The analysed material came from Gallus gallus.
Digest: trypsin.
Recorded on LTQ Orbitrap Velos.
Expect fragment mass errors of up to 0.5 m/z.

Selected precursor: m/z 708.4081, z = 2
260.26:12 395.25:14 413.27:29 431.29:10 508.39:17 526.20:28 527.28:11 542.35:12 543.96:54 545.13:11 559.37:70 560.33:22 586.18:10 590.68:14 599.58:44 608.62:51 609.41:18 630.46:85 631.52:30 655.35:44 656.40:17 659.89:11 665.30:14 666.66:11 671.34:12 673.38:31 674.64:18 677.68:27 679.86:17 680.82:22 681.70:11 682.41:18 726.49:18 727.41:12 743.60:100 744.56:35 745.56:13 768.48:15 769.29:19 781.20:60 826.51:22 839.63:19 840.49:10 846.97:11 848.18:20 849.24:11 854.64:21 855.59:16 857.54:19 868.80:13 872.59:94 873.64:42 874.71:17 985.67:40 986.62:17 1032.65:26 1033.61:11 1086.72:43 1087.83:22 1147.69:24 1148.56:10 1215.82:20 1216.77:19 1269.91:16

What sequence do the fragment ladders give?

The 2+ precursor ion, m/z 708.4081, has neutral mass 1414.802 Da.

The y ions, taken from the C-terminus, build up from water plus a proton (19.018):
y2 260.26: +241.24 = tentatively K/Q + L/I, order unknown
y(n) 559.37: +299.11 = tentatively L/I + W, order unknown
y(n) 630.46: +71.09 = A
y(n) 743.60: +113.14 = L/I
y(n) 872.59: +128.99 = E
y(n) 985.67: +113.08 = L/I
y(n) 1086.72: +101.05 = T
y(n) 1215.82: +129.10 = E
Last y -> MH+ (whole peptide): 199.99 = tentatively A + E, or L/I + S, or T + V, order unknown

b series (read from the N-terminus; start 1.007, a proton):
b(n) 431.29: +430.28 = an unassigned stretch
b(n) 673.38: +242.09 = tentatively E + L/I, or K/Q + N, order unknown
b(n) 857.54: +184.16 = tentatively A + L/I, or P + S, order unknown
b(n) 1269.91: +412.37 = an unassigned stretch
What remains between the final b ion and the whole peptide (MH+, less water)? 127.89 = K/Q

Between the cleavages of b 1269.91 and y 260.26, by the precursor mass: 113.35 = L/I

Reading, N- to C-terminus: [199.99 Da]ETLELA[299.11 Da]L(K/Q) (unresolved stretches are given as masses). Each L may be isoleucine.

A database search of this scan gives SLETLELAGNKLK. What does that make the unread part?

The gap of 199.99 is SL, calculated 200.116.
The gap of 299.11 is GNK, calculated 299.159.
Calculated mass 1414.803 Da; observed 1414.802 Da.

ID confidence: very high, 99%
What each peak is: 743.60 (y7+) | 872.59 (y8+) | 630.46 (y6+) | 559.37 (y5+) | 543.96 (y10++) | 608.62 (y11++) | 655.35 (b6-H2O+) | 1086.72 (y10+) | 873.64 (y8+ iso1) | 985.67 (y9+) | 744.56 (y7+ iso1) | 673.38 (b6+) | 631.52 (y6+ iso1) | 413.27 (b4-H2O+) | 560.33 (y5+ iso1) | 1087.83 (y10+ iso1) | 1215.82 (y11+) | 857.54 (b8+) | 726.49 (y7-NH3+) | 656.40 (b6-H2O+ iso1) | 986.62 (y9+ iso1) | 1269.91 (b12+) | 768.48 (b7-H2O+) | 260.26 (y2+) | 542.35 (y5-NH3+) | 431.29 (b4+)